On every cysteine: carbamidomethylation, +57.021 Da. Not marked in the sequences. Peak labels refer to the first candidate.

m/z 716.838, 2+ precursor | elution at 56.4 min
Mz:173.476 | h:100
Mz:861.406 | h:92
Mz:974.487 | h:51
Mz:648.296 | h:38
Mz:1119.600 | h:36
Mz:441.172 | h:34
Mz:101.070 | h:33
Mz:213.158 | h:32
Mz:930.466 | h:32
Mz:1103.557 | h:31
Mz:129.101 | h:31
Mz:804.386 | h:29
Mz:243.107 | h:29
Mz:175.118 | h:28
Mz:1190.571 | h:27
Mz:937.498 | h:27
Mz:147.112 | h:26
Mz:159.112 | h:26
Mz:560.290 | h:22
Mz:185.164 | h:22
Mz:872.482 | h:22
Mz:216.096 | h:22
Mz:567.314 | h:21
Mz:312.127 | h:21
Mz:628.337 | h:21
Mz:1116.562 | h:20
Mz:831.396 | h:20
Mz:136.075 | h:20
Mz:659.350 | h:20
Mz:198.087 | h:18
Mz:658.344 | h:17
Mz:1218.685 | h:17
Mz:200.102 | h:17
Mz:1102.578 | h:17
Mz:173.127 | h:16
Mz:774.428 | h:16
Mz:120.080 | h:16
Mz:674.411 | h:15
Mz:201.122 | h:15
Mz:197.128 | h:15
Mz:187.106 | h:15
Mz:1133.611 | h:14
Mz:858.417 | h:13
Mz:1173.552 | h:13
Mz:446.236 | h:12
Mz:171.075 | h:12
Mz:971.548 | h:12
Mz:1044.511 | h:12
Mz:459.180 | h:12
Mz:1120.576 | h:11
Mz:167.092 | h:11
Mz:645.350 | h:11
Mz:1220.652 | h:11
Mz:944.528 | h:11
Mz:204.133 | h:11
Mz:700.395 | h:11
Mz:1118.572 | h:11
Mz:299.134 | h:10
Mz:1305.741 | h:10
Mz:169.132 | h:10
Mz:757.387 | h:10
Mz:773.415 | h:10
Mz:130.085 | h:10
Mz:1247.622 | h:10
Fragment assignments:
861.406: y9
974.487: y10
648.296: y6
441.172: b4-H2O
101.070: Q immonium
804.386: y8
243.107: b2
175.118: y1
1190.571: y12
312.127: b3-H2O
1173.552: y12-NH3
446.236: y4
459.180: b4
Peptide: (+43.01)-AQSELGGVSDEAAR [high]
Modified residues: carbamylation on the N-terminus
Cleavages seen: 7 of 13
Protein match: ATP synthase F(1) complex subunit delta, mitochondrial (ROHU_024938, A0A498MGL5)
Species: Labeo rohita
Precursor neutral mass: 1431.661 Da
Residues the ladder does not order: A1-Q2, S3-E4, G7-V8, S9-D10, E11-A13

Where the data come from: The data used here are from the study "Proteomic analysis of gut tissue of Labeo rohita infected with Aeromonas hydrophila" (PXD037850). Material from Labeo rohita was analysed. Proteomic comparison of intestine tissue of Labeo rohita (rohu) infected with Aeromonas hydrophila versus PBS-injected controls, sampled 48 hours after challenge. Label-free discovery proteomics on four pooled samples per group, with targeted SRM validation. Sample conditions: material: intestine tissue; treatment: vehicle (PBS injection); time: 48 hours post infection. The digestion used trypsin. These are HCD spectra acquired on Orbitrap Fusion.